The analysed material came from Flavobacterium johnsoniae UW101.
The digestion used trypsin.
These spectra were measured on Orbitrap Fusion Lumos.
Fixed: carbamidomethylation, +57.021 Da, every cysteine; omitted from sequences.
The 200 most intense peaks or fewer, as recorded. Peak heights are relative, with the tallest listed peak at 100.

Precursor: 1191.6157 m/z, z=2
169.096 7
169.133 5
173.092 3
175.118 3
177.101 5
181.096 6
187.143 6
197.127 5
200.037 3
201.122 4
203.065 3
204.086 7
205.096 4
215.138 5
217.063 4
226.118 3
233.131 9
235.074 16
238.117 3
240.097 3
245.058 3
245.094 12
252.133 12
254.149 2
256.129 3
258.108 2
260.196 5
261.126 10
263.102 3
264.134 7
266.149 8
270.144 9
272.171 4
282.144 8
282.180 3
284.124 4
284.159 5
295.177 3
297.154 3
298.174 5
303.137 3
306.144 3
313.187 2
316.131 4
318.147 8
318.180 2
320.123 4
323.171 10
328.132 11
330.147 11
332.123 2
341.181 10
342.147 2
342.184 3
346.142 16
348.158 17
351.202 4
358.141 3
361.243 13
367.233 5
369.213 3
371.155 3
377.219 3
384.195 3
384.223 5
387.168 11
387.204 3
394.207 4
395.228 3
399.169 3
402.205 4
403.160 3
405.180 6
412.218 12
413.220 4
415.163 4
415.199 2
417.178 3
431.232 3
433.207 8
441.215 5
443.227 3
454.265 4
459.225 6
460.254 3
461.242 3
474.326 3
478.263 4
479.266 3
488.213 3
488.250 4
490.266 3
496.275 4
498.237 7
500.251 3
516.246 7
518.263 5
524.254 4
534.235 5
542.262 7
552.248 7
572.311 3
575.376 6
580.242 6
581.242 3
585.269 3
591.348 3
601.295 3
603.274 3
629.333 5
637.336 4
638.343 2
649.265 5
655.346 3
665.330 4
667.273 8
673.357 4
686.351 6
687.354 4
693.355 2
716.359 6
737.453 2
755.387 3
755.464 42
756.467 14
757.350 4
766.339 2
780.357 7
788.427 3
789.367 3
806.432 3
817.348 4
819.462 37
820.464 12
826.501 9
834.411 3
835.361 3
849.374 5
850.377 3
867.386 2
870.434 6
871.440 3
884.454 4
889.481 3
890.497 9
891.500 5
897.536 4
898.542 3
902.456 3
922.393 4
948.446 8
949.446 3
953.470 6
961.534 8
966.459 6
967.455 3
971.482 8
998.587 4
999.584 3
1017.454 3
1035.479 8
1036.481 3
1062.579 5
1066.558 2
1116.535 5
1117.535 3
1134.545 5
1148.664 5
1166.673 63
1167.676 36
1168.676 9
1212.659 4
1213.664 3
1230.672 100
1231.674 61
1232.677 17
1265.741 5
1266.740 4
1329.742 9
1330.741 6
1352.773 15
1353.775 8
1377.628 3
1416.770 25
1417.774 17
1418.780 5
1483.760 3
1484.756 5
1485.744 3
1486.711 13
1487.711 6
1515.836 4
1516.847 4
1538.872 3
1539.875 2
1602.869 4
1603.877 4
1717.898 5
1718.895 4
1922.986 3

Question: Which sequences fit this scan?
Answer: ISM[Oxidation]LGFDSVSVPATAAPM[Oxidation]TITLK
Assignment confidence: very high, 98%

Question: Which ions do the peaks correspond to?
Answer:
  201.122 b2
  252.133 int PAT-18
  260.196 y2
  270.144 int PAT
  284.159 b3-64
  316.131 int APM[Oxidation]
  318.147 int M[Oxidation]LG
  318.180 int LGF
  320.123 int GFD
  328.132 int PM[Oxidation]T-18
  330.147 b3-18
  341.181 int PATA
  342.184 int PATA iso1
  346.142 int PM[Oxidation]T
  348.158 b3
  361.243 y3
  369.213 int VPAT
  387.168 int AAPM[Oxidation]
  405.180 int SM[Oxidation]LG
  412.218 int PATAA
  413.220 int PATAA iso1
  417.178 int APM[Oxidation]T
  433.207 int LGFD
  443.227 b4-18
  454.265 b5-64
  459.225 int PM[Oxidation]TI
  461.242 b4
  474.326 y4
  490.266 a5
  500.251 b5-18
  518.263 b5
  575.376 y5
  637.336 a6
  638.343 a6 iso1
  665.330 b6
  673.357 int PM[Oxidation]TITL
  716.359 b7-64
  755.464 y7-64
  756.467 y7-64 iso1
  780.357 b7
  819.462 y7
  820.464 y7 iso1
  826.501 y8-64
  849.374 b8-18
  850.377 b8-18 iso1
  867.386 b8
  890.497 y8
  891.500 y8 iso1
  897.536 y9-64
  898.542 y9-64 iso1
  902.456 b9-64
  948.446 b9-18
  949.446 b9-18 iso1
  961.534 y9
  966.459 b9
  967.455 b9 iso1
  998.587 y10-64
  999.584 y10-64 iso1
  1035.479 b10-18
  1036.481 b10-18 iso1
  1062.579 y10
  1134.545 b11-18
  1166.673 y12-64
  1167.676 y12-64 iso1
  1168.676 y12-64 iso2
  1212.659 y12-18
  1213.664 y12-18 iso1
  1230.672 y12
  1231.674 y12 iso1
  1232.677 y12 iso2
  1265.741 y13-64
  1266.740 y13-64 iso1
  1329.742 y13
  1330.741 y13 iso1
  1352.773 y14-64
  1353.775 y14-64 iso1
  1416.770 y14
  1417.774 y14 iso1
  1418.780 y14 iso2
  1515.836 y15
  1516.847 y15 iso1
  1538.872 y16-64
  1539.875 y16-64 iso1
  1602.869 y16
  1603.877 y16 iso1
  1717.898 y17
  1718.895 y17 iso1